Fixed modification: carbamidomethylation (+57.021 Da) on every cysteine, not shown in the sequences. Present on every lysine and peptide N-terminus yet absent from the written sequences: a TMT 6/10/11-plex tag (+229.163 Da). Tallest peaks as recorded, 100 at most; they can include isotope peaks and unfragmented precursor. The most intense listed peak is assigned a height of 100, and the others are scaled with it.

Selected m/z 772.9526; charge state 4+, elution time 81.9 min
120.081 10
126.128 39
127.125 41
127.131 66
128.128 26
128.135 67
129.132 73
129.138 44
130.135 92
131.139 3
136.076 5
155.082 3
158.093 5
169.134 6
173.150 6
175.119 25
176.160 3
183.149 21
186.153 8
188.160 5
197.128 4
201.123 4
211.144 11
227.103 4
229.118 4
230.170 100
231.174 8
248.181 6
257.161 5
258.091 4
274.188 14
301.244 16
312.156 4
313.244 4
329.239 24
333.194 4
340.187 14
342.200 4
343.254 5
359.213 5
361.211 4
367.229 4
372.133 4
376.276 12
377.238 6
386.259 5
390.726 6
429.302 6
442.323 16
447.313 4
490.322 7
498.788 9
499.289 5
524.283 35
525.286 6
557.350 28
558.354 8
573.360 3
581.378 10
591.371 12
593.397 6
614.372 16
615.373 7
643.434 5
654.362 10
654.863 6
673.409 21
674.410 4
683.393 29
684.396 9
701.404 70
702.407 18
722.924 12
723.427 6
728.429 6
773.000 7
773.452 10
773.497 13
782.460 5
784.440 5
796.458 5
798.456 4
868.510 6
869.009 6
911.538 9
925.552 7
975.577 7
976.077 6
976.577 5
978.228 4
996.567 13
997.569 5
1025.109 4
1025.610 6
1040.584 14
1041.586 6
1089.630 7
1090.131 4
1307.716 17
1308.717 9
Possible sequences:
  VLDGSPIEVTLAKPVDKDSYVR: 0.99
Modified residues: only the fixed ones
Formula: C131[13C]12H237N30[15N]3O41
Mass error: +0.8 ppm
Explained intensity: 84%
Cleavages seen: 15 of 21
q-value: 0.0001
Source protein: APOBEC1 complementation factor (A1cf, Q5YD48)
Organism: Mus musculus
Precursor neutral mass: 3087.781 Da
Order taken from the database: T10-L11, A12-K13, P14-D16, K17-D18, S19-Y20
Interpreted peaks:
- y1, 175.12
- y2, 274.19
- y4, 524.28
- y6, 996.57
- y6^2, 498.79
- y9, 1307.72
- y9^2, 654.36
- y11^2, 868.51
- y13^2, 975.58
- y14^2, 1025.11
- y15^2, 1089.63
- b1, 329.24
- b2, 442.32
- b3, 557.35
- b4, 614.37
- b5, 701.40
- b6, 798.46
- b7, 911.54
- b8, 1040.58
- y1-NH3, 158.09
- y2-NH3, 257.16
- b5-H2O, 683.39
- a1, 301.24
- a5, 673.41
- internal PV-CO, 169.13
- internal PI-CO, 183.15
- internal PV, 197.13
- internal VT, 201.12
- internal PI, 211.14
- internal LD, 229.12
- internal PVD, 312.16
- internal PIE, 340.19
- internal IEV, 342.20
- internal AK, 429.30
- internal TLAK, 643.43
- internal PVDKD, 784.44
- Y immonium, 136.08
- intact tag, 230.17
- tag reporter, 126.13
- tag reporter, 127.13
- tag reporter, 127.13
- tag reporter, 128.13
- tag reporter, 128.14
- tag reporter, 129.13
- tag reporter, 129.14
- tag reporter, 130.14
- tag reporter, 131.14
- intact tag M+1, 231.17
- y6^2 M+1, 499.29
- y4 M+1, 525.29
- b3 M+1, 558.35
- b4 M+1, 615.37
- y9^2 M+1, 654.86
- a5 M+1, 674.41
- b5-H2O M+1, 684.40
- b5 M+1, 702.41
- y11^2 M+1, 869.01
- y13^2 M+1, 976.08
- y13^2 M+2, 976.58
- y6 M+1, 997.57
- y14^2 M+1, 1025.61
- b8 M+1, 1041.59
- y15^2 M+1, 1090.13
- y9 M+1, 1308.72

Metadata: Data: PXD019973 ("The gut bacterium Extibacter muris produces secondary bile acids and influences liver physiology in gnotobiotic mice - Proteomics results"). Source organism: Mus musculus. Sample conditions: material: liver. Proteins were cut into peptides with trypsin. MS/MS acquired on Q Exactive HF.